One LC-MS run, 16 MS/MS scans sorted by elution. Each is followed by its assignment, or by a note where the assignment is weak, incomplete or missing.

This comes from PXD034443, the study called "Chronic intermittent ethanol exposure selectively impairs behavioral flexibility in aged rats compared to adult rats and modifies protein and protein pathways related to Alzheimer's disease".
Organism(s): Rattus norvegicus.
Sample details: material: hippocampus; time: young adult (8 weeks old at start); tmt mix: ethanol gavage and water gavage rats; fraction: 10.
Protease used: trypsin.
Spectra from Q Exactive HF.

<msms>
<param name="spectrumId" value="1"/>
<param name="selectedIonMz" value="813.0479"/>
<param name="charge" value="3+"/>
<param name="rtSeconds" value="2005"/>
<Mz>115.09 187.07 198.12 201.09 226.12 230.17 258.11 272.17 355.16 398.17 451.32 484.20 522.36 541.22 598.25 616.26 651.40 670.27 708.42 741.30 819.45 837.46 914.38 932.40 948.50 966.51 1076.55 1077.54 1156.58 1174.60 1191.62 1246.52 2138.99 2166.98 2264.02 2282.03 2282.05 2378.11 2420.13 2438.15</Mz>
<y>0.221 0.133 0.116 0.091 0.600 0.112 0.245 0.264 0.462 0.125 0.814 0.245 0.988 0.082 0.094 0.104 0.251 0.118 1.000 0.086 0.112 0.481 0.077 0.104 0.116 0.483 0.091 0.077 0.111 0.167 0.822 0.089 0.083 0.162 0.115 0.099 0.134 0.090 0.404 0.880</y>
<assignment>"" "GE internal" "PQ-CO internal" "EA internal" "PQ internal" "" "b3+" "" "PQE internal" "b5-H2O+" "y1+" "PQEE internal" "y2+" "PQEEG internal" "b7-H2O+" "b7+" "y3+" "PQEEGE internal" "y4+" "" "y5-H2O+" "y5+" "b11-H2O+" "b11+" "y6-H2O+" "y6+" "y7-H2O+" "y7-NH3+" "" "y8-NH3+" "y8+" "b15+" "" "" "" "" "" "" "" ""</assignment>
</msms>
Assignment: AGEASAESTGAADGAPQEEGEAK[TMTpro] (fairly confident)
Share of listed intensity explained: 75% | Bonds covered: 10 of 22 | Protein match: Brain acid soluble protein 1 (Basp1, Q05175) | Location: 123-145 | Taxon: Rattus norvegicus | Order not shown by the fragments: A1-E3, A4-E7, S8-A11, A12-A15, P16-Q17

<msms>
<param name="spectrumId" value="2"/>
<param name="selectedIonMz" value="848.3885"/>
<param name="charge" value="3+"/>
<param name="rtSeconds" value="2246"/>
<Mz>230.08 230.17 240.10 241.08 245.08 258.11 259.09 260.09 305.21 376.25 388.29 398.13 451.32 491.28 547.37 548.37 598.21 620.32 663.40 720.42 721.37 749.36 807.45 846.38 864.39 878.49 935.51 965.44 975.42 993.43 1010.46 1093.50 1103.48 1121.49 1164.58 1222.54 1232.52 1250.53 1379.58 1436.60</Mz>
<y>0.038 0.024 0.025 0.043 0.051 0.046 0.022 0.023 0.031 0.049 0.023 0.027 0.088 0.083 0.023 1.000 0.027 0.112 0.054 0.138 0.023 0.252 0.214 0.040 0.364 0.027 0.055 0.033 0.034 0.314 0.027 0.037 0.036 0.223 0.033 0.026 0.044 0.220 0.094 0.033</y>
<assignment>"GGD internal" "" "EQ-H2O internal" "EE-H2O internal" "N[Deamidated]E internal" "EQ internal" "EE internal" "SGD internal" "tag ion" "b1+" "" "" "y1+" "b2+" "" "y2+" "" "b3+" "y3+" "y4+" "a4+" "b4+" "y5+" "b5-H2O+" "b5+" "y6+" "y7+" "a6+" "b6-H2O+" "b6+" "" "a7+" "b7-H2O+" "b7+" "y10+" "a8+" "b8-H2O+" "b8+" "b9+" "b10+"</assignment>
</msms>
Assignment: [TMTpro]-AN[Deamidated]EEDEQEEGGDGASGDPK[TMTpro] (confident)
Share of listed intensity explained: 96% | Bonds covered: 17 of 18 | Protein match: 28 kDa heat- and acid-stable phosphoprotein (Pdap1, Q62785) | Location: 34-52 | Taxon: Rattus norvegicus | Order not shown by the fragments: G11-D12

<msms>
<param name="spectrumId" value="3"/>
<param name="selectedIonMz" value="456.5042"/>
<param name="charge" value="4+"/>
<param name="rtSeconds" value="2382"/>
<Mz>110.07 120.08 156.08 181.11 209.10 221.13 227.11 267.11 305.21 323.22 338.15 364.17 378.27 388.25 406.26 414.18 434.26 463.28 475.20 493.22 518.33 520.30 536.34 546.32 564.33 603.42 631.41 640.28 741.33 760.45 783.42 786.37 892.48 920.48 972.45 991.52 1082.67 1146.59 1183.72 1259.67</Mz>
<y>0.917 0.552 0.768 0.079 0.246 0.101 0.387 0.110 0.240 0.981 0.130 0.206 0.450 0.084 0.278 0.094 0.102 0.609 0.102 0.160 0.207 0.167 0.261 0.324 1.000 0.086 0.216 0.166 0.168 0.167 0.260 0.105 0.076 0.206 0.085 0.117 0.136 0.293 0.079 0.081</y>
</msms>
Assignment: unknown

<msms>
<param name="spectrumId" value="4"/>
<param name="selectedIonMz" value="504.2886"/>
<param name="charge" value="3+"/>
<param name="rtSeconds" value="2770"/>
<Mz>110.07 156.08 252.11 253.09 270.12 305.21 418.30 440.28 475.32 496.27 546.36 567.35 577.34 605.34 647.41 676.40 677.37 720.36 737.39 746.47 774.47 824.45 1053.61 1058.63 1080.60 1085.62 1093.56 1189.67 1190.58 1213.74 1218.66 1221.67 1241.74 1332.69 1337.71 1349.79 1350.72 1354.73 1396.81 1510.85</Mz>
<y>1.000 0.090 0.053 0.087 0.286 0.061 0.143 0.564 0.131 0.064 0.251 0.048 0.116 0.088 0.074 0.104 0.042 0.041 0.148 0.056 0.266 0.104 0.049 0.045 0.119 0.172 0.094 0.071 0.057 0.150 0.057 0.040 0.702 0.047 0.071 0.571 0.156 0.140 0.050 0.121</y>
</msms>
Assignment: no reliable match

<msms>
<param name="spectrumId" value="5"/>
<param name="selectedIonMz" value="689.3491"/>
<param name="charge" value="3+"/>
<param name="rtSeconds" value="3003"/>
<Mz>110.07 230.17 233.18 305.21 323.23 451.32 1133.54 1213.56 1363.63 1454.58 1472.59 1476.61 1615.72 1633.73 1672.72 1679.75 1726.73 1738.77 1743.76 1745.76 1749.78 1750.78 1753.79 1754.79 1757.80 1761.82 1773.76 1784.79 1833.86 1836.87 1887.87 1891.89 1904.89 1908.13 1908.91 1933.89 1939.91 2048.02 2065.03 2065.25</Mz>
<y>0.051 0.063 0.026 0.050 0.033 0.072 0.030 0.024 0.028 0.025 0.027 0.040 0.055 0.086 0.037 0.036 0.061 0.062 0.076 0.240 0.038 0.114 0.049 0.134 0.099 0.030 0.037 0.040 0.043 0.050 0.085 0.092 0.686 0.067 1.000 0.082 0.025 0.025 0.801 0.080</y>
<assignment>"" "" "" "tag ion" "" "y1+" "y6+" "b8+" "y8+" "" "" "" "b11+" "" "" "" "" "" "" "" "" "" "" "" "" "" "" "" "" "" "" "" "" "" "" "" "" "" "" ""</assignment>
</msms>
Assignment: [TMTpro]-GQNVTEEEC[Carbamidomethyl]LEK[TMTpro] with a sodium ion in place of a proton (+21.982 Da) (unlocalised) (doubtful)

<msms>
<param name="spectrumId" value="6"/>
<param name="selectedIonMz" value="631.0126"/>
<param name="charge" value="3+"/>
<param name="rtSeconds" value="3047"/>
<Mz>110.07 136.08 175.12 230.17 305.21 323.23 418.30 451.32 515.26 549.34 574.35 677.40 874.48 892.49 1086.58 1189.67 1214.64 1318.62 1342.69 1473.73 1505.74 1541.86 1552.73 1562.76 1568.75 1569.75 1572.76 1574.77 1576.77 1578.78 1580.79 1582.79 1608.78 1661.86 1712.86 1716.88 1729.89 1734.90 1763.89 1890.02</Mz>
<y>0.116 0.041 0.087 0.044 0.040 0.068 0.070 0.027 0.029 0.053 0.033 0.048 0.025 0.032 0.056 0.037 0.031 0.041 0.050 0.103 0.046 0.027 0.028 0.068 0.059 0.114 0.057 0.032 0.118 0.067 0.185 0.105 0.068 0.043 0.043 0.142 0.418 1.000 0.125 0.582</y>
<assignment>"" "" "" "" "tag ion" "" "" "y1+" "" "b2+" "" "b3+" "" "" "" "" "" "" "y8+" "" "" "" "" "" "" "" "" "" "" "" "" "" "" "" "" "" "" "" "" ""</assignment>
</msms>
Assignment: [TMTpro]-MLQDWITPEK[TMTpro] and a sodium ion in place of a proton (+21.982 Da), position not fixed by the fragments (doubtful)

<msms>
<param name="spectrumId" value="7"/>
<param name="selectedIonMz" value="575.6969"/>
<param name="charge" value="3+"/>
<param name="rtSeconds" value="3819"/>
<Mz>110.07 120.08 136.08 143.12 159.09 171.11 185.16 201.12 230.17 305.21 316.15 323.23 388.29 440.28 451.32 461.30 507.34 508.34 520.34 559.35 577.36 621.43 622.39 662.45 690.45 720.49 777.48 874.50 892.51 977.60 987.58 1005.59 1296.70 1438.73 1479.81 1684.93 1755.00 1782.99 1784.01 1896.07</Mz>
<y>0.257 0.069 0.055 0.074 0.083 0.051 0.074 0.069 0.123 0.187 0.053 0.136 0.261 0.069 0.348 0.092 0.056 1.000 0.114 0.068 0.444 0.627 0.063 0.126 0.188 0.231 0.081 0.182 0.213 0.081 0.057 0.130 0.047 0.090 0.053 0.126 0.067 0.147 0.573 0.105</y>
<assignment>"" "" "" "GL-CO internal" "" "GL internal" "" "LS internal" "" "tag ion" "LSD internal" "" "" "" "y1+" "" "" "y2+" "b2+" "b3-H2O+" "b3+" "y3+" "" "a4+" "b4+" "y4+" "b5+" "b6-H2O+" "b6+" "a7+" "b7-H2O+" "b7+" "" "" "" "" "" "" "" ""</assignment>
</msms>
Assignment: K[TMTpro]SGLSDIVLGK[TMTpro] (fairly confident)
Share of listed intensity explained: 63% | Bonds covered: 9 of 10 | Protein match: Epidermal growth factor receptor substrate 15-like 1 (Eps15l1, A0A8I6A726) | Location: 45-55 | Taxon: Rattus norvegicus | Order not shown by the fragments: K1-S2

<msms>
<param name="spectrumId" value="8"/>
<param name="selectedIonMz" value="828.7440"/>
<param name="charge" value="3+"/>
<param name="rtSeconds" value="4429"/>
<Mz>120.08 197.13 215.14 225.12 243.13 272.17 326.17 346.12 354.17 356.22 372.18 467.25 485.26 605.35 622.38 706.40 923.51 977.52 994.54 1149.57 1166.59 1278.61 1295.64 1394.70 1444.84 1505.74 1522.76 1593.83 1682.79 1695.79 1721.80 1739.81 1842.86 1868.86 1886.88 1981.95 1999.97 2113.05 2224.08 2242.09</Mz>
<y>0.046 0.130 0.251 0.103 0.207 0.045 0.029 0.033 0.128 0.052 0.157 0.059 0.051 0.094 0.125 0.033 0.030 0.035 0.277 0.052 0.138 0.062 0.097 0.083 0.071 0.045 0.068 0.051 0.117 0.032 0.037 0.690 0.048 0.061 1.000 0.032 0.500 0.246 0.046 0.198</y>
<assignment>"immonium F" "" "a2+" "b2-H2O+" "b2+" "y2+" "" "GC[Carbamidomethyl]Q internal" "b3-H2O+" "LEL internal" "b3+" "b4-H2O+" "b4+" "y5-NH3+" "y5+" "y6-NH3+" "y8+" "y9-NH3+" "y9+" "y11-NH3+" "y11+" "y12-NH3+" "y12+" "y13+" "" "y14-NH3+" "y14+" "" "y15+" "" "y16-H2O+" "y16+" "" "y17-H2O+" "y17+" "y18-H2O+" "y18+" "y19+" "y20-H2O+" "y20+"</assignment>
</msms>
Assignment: ELELLFGC[Carbamidomethyl]QVEGDAAETPPRPR (confident)
Share of listed intensity explained: 94% | Bonds covered: 14 of 21 | Protein match: Dual specificity mitogen-activated protein kinase kinase 1 (Map2k1, Q01986) | Location: 270-291 | Taxon: Rattus norvegicus | Order not shown by the fragments: E1-L2, G12-D13, A15-T17, P18-R20, P21-R22

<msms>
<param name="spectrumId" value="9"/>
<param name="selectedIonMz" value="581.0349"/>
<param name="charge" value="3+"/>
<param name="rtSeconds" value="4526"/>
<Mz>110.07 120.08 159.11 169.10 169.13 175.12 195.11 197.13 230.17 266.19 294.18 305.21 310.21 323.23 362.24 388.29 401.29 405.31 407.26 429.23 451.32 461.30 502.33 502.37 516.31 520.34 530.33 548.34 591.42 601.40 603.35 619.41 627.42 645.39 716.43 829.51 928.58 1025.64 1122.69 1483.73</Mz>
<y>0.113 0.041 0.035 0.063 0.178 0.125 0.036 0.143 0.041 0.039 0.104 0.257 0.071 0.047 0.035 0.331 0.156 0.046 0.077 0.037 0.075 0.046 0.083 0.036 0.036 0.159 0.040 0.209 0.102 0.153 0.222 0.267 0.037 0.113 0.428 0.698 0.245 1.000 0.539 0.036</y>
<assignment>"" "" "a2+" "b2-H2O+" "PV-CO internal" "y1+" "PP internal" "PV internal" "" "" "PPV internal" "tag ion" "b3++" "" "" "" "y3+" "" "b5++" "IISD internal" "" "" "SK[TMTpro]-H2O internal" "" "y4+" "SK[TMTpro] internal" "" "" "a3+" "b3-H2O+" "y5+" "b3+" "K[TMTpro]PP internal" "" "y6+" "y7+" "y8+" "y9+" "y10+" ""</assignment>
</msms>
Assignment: VSK[TMTpro]PPVIISDLIR (confident)
Share of listed intensity explained: 81% | Bonds covered: 9 of 12 | Protein match: Nitric oxide synthase 1 (Nos1, P29476) | Location: 36-48 | Taxon: Rattus norvegicus | Order not shown by the fragments: V1-K3

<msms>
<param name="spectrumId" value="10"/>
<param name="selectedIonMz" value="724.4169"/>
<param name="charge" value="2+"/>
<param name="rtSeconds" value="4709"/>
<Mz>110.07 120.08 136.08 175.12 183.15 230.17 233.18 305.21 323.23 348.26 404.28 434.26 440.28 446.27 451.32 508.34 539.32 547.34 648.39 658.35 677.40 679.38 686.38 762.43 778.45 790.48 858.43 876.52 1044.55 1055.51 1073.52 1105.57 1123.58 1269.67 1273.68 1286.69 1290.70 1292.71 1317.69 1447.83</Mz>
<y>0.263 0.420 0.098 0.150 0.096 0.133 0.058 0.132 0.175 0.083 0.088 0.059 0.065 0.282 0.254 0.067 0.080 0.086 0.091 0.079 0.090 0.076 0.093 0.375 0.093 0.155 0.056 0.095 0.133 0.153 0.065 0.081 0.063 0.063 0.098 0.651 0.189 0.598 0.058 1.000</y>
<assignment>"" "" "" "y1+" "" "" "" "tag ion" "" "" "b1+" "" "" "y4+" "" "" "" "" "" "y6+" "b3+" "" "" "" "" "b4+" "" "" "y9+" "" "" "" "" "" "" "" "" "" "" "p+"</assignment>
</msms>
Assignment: [TMTpro]-VC[Carbamidomethyl]LLPDSLAR (leaning)

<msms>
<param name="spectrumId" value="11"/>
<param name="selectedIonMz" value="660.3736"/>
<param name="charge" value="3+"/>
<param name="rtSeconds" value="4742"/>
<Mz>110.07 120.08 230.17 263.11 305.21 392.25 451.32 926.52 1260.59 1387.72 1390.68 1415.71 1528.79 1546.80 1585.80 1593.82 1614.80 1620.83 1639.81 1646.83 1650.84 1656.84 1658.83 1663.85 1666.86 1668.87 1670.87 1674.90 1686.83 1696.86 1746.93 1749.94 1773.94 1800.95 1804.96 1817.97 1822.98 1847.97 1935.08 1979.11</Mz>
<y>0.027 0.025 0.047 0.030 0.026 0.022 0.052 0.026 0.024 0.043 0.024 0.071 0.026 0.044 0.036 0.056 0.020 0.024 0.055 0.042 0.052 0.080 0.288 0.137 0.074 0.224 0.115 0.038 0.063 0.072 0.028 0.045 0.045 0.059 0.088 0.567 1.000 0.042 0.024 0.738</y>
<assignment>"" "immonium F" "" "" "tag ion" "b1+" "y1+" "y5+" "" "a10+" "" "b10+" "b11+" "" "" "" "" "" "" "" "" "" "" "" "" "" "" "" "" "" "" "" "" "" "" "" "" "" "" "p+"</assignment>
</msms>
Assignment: [TMTpro]-SVNFSLTPNEIK[TMTpro], carrying a sodium ion in place of a proton (+21.982 Da) at an undetermined site (doubtful)

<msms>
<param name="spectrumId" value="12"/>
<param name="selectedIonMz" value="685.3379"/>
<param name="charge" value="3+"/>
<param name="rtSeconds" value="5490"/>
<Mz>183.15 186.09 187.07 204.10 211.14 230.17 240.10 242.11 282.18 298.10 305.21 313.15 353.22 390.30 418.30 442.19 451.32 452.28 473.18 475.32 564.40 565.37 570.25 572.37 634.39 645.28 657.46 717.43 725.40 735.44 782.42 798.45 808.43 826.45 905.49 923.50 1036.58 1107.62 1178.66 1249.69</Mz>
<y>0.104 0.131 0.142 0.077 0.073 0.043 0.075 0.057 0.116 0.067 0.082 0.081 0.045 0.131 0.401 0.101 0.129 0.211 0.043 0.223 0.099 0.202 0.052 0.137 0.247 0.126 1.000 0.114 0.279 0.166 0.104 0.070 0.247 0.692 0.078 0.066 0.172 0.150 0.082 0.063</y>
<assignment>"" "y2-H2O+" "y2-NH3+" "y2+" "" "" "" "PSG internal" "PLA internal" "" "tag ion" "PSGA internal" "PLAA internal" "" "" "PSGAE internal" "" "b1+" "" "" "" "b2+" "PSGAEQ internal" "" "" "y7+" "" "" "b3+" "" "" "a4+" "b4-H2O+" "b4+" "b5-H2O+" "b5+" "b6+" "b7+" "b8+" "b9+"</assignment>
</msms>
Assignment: [TMTpro]-FLC[Carbamidomethyl]TPLAAAC[Carbamidomethyl]PSGAEQG (confident)
Share of listed intensity explained: 51% | Bonds covered: 11 of 16 | Protein match: Neuronal pentraxin receptor (Nptxr, O35764) | Location: 93-109 | Taxon: Rattus norvegicus | Order not shown by the fragments: P11-E15, Q16-G17

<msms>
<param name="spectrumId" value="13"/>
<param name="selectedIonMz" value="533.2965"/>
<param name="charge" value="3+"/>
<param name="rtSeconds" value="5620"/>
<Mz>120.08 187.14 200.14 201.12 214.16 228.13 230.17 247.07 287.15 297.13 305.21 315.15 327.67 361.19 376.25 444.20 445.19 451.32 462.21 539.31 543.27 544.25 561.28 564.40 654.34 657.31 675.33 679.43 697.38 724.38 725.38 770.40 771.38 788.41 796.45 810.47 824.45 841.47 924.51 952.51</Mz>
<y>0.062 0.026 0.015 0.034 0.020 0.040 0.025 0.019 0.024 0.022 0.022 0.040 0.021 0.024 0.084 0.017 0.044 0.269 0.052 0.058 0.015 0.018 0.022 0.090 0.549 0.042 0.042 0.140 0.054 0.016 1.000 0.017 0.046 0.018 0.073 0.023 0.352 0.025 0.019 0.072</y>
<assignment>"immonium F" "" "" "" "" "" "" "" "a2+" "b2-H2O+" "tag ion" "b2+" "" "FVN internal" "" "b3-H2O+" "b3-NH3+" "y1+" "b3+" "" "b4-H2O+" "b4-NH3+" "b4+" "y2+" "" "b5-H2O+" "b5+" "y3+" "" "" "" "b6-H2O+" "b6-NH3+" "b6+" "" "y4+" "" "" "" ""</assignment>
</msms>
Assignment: QWFVNIMDIK[TMTpro] (confident)
Share of listed intensity explained: 30% | Bonds covered: 8 of 9 | Protein match: Isoleucine--tRNA ligase, mitochondrial (Iars2, A0A0G2K261) | Location: 480-489 | Taxon: Rattus norvegicus | Order not shown by the fragments: Q1-W2

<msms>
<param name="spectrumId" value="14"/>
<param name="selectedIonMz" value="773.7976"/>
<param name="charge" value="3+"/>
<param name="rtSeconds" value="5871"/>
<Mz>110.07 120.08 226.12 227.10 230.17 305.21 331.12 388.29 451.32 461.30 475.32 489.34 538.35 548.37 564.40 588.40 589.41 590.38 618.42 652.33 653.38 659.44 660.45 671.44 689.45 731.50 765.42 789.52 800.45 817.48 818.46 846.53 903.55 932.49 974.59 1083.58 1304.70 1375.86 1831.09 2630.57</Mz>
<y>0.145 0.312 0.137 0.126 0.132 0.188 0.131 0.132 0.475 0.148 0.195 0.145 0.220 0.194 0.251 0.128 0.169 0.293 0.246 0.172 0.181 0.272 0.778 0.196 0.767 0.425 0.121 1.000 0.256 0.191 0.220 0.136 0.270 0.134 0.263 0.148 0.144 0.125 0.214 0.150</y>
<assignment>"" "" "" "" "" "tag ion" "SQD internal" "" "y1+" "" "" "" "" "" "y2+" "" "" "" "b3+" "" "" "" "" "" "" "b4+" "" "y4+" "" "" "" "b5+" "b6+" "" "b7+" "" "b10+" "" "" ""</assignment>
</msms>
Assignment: [TMTpro]-VTILN[Deamidated]GASQDLIPQLK[TMTpro] (confident)
Share of listed intensity explained: 36% | Bonds covered: 9 of 15 | Protein match: Catechol O-methyltransferase (Comt, P22734) | Location: 155-170 | Taxon: Rattus norvegicus | Order not shown by the fragments: V1-I3, S8-D10, P13-Q14

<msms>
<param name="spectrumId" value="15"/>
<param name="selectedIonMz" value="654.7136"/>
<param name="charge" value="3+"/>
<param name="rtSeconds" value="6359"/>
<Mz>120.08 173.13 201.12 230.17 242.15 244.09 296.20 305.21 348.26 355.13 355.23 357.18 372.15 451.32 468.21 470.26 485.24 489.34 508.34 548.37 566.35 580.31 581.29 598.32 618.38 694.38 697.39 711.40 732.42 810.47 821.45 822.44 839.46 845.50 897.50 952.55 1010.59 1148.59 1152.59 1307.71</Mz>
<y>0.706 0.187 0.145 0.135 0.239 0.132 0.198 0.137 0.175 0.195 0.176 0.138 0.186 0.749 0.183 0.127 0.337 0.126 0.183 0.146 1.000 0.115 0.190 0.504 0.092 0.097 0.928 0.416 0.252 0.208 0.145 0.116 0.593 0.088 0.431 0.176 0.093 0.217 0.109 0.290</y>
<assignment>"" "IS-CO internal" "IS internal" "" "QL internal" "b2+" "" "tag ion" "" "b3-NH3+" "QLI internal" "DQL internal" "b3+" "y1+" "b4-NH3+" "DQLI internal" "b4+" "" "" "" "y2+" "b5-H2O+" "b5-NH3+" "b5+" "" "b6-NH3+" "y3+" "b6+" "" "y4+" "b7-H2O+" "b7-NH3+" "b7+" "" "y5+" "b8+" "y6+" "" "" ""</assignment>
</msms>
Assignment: QDQLILQIISLMDK[TMTpro] (confident)
Share of listed intensity explained: 75% | Bonds covered: 12 of 13 | Protein match: Phosphatidylinositol 3-kinase catalytic subunit type 3 (Pik3c3, O88763) | Location: 643-656 | Taxon: Rattus norvegicus | Order not shown by the fragments: Q1-D2

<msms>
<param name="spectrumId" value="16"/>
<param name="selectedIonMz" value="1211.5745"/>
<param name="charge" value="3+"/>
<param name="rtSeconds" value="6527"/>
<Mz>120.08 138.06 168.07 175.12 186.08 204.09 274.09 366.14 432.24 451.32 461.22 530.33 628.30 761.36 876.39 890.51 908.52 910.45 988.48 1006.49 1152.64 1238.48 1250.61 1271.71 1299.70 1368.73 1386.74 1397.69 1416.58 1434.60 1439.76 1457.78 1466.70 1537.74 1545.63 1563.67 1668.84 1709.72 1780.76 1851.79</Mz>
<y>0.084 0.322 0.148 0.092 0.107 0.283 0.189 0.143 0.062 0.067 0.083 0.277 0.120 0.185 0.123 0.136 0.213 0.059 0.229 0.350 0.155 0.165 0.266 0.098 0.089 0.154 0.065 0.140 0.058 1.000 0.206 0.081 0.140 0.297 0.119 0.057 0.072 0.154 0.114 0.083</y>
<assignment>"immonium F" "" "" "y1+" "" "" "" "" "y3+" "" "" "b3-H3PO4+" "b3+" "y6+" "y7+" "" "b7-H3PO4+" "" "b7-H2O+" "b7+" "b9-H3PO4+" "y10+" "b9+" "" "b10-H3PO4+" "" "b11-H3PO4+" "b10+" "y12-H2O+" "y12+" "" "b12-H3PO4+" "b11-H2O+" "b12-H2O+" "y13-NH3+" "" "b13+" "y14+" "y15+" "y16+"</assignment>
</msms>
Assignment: [TMTpro]-GVS[Phospho]PPPSPFFSAILAAFQPVSC[Carbamidomethyl]DDAEEAWR (fairly confident)
Share of listed intensity explained: 70% | Bonds covered: 14 of 29 | Protein match: FRY microtubule binding protein (Fry, A0A096MKB4) | Location: 2699-2728 | Taxon: Rattus norvegicus | Order not shown by the fragments: G1-S3, P4-S7, P8-F9, S11-I13, F17-Q18, P19-V20, S21-D23, A25-E27, A28-W29